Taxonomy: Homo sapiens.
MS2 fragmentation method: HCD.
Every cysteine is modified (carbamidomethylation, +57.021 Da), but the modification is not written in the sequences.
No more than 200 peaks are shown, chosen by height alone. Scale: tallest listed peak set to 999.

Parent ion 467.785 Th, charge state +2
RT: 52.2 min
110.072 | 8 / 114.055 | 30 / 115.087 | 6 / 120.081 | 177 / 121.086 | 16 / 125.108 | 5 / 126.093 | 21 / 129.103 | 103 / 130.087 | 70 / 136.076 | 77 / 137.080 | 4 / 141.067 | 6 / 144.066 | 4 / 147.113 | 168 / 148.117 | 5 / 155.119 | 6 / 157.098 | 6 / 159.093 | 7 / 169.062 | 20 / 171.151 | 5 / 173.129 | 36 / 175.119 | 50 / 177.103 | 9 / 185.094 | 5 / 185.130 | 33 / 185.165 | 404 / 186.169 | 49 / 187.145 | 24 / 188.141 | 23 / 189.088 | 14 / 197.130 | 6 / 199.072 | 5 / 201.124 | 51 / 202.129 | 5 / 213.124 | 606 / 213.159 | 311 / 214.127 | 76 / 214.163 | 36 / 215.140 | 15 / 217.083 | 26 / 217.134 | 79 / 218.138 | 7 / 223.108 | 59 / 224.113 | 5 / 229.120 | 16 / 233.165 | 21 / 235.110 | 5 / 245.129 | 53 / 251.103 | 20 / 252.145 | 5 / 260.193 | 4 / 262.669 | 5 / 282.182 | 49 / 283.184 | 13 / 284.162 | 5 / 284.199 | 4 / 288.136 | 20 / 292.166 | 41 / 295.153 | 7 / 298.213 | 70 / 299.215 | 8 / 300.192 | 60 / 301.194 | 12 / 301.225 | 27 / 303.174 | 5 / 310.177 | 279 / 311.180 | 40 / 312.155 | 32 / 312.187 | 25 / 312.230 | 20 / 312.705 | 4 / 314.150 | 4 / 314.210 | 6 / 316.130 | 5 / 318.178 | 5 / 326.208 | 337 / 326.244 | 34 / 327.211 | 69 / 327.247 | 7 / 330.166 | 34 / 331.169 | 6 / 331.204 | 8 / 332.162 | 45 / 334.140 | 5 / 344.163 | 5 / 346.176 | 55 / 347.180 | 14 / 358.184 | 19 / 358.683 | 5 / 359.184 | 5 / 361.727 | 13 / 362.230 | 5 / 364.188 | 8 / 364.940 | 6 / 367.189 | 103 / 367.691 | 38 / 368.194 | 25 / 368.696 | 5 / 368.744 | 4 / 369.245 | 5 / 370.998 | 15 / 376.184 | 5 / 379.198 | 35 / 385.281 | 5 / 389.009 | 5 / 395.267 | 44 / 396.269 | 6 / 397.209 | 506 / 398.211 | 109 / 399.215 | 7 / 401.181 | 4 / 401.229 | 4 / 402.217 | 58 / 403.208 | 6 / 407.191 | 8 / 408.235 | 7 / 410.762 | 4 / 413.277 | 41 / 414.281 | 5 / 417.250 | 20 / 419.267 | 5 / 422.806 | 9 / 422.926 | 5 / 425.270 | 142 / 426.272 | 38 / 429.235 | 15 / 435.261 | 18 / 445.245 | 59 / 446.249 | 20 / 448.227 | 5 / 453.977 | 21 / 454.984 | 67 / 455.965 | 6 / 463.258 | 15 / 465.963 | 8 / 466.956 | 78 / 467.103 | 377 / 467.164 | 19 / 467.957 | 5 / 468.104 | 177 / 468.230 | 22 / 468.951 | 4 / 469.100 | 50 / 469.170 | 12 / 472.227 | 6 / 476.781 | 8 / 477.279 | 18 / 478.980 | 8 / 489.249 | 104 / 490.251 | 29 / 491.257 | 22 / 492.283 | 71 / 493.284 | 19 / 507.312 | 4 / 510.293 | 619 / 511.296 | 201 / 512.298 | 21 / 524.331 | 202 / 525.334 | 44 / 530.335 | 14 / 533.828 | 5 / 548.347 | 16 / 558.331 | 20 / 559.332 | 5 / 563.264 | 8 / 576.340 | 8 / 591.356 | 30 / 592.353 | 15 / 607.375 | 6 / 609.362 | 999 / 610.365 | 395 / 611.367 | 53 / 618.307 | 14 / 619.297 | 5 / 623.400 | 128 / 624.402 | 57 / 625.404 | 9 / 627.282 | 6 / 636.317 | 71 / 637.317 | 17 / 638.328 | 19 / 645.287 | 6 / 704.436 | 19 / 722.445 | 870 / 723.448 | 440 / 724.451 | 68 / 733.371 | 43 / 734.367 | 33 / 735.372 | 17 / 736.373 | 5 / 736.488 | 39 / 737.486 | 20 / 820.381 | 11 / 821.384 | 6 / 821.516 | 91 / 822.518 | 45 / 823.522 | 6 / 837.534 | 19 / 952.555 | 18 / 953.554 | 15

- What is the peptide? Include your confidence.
  1. (+42.01)-AVLVLSYK	0.99

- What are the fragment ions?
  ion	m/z
y1	147.113
y2	310.177
y3	397.209
y4	510.293
y5	609.362
y6	722.445
y6^2+	361.727
y7	821.516
b1	114.055
b2	213.124
b3	326.208
y1-H2O	129.103
y1-NH3	130.087
y2-H2O	292.166
y3-H2O	379.198
y4-H2O	492.283
y5-H2O	591.356
y6-H2O	704.436
a2	185.130
a3	298.213
int. LS-CO	173.129
int. VL-CO	185.165
int. LS	201.124
int. VL	213.159
int. SY-CO	223.108
int. SY	251.103
int. VLS-H2O	282.182
int. VLS	300.192
int. VLV	312.230
int. LVL	326.244
int. LSY-H2O	346.176
int. LSY	364.188
int. LVLS	413.277
int. VLSY	463.258
Imm-Y	136.076
Imm-Y isotope	137.080
y1 isotope	148.117
int. VL-CO isotope	186.169
int. LS isotope	202.129
b2 isotope	214.127
int. VL isotope	214.163
int. SY-CO isotope	224.113
int. VLS-H2O isotope	283.184
a3 isotope	299.215
int. VLS isotope	301.194
y2 isotope	311.180
b3 isotope	327.211
int. LVL isotope	327.247
int. LSY-H2O isotope	347.180
y6^2+ isotope	362.230
y3 isotope	398.211
y3 2nd isotope	399.215
int. LVLS isotope	414.281
y4-H2O isotope	493.284
y4 isotope	511.296
y4 2nd isotope	512.298
y5 isotope	610.365
y5 2nd isotope	611.367
y6 isotope	723.448
y6 2nd isotope	724.451
y7 isotope	822.518
y7 2nd isotope	823.522

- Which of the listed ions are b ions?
  b1, b2 and b3.

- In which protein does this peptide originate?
  Interferon alpha-10 (IFNA10, P01566), residues 10 to 17; number of other genes with the same peptide: 4.